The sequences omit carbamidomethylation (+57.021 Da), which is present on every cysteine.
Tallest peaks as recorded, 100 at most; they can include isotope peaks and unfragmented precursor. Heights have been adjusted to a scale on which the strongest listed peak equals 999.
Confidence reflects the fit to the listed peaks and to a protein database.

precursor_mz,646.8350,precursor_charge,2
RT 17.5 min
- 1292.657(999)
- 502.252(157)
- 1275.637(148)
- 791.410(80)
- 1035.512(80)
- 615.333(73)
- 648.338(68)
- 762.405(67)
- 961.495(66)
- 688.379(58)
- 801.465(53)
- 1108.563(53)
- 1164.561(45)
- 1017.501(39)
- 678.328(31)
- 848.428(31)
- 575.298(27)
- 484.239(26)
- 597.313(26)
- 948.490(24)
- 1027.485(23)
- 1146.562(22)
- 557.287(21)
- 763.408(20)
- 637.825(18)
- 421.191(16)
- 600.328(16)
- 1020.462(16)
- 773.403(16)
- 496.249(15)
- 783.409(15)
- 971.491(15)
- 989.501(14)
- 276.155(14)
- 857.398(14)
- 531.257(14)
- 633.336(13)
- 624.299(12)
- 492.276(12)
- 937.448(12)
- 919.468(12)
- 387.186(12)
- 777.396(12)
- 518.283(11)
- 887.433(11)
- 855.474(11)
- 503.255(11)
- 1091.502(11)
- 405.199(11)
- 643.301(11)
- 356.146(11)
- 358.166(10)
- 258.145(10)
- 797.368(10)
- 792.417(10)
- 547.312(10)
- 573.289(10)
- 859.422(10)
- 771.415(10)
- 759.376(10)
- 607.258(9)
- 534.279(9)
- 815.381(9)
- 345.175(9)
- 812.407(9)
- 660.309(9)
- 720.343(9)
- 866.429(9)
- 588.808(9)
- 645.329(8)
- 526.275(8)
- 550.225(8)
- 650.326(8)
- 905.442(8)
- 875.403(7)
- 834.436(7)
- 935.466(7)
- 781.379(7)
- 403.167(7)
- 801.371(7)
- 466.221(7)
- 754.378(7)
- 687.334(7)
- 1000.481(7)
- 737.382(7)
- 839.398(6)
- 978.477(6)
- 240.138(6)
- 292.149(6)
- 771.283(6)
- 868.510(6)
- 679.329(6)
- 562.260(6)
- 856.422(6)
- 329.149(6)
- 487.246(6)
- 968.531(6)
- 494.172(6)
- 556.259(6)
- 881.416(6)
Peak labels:
- b2-H2O, 240.138
- b2, 258.145
- y2, 276.155
- b3, 345.175
- internal PEE, 356.146
- y3-H2O, 387.186
- y3, 405.199
- internal SWF, 421.191
- y4-H2O, 484.239
- y4, 502.252
- y4+i, 503.255
- b4, 531.257
- y5, 615.333
- prec-H2O^2, 637.825
- b5-H2O, 660.309
- b5, 678.328
- b5+i, 679.329
- y6, 762.405
- y6+i, 763.408
- b6-H2O, 773.403
- b6, 791.410
- b6+i, 792.417
- y7, 948.490
- b8-NH3, 1000.481
- b8, 1017.501
- y8, 1035.512
- b9, 1146.562
- y9, 1164.561
- prec, 1292.657
Proposed peptide: KESWFLPEEK
ID confidence: 99%
Mods: none; Formula: C61H89N13O18; Calculated monoisotopic mass: 1291.6449 Da; Mass error: +8.2 ppm; Bonds covered: 9 of 9; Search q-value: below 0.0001; Protein: G-protein coupled receptor-associated sorting protein 1 (Gprasp1, Q5U4C1); Observed mass: 1291.655 Da; Stretches of unproven order: none

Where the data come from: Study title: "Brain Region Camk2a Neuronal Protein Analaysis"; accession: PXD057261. In terms of species, the sample is from Mus musculus. Sample conditions: extract: BONCAT-labelled protein enrichment (DBCO beads). The proteins underwent trypsin digestion. Run on timsTOF Pro.